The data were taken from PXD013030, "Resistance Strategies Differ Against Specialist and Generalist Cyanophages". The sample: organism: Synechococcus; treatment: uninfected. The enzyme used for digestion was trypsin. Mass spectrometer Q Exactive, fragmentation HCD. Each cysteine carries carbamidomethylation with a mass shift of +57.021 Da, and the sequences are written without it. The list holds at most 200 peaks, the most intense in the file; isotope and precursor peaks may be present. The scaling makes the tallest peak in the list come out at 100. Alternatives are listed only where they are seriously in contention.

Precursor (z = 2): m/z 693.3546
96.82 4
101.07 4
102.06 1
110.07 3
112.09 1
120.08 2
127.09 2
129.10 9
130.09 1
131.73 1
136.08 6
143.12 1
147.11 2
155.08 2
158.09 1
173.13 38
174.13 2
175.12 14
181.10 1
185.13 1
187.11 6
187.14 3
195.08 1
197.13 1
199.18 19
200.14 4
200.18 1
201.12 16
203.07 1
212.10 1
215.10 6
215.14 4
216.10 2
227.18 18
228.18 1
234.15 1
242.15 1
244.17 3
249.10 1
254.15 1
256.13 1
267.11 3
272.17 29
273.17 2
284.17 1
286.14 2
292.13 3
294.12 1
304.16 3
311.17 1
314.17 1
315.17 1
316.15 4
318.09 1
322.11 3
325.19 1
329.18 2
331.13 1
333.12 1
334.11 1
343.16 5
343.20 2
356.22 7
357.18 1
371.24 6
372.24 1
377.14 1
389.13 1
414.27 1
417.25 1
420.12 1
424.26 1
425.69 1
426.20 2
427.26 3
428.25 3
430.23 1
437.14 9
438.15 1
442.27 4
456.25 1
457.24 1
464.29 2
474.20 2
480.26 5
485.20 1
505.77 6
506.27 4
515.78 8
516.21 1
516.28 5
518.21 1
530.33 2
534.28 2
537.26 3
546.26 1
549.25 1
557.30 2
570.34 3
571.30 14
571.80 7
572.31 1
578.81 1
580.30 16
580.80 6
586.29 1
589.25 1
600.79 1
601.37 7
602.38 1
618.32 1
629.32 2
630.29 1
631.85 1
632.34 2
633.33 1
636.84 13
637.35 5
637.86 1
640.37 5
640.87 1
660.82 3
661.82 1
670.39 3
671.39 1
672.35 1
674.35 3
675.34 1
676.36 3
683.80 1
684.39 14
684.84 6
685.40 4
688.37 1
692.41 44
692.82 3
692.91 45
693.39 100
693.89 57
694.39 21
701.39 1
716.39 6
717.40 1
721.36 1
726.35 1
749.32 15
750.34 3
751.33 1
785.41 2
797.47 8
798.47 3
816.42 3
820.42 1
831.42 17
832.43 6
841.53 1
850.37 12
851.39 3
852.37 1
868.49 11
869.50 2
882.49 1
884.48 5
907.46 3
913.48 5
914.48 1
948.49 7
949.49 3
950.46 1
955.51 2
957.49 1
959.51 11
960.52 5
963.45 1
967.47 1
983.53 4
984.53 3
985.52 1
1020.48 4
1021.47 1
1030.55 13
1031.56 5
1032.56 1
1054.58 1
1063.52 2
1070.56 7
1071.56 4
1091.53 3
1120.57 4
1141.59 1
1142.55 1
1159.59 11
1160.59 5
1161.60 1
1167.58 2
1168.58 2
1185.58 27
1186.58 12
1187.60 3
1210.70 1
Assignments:
- a(2), 173.13
- y(2), 272.17
- y(11), 1185.58
- b(2), 201.12
- y(1), 175.12
- y(11)+i, 1186.58
- y(8), 868.49
- y(7), 797.47
- y(10), 1070.56
- y(3), 371.24
- p-NH3²⁺, 684.84
- b(3), 316.15
- y(4), 442.27
- y(9), 983.53
- y(10)+i, 1071.56
- Imm-Q, 101.07
- y(9)+i, 984.53
- y(5), 570.34
- y(11)+2i, 1187.60
- y(7)+i, 798.47
- a(2)+i, 174.13
- y(8)+i, 869.50
- y(2)+i, 273.17
- y(11)-H2O+i, 1168.58
- y(11)-H2O, 1167.58
- b(5), 518.21
- Imm-R-NH3, 112.09
- int. DSDA, 389.13
- y(9)+2i, 985.52
- y(1)-NH3, 158.09
- int. DSD, 318.09
- y(3)+i, 372.24
- b(6), 589.25
Ranking:
#1 TVDSDALNQAVPR [0.99]
Calculated mass: 1384.6947 Da
Precursor mass error: -0.0 ppm
Explained intensity: 22%
Observed mass: 1384.695 Da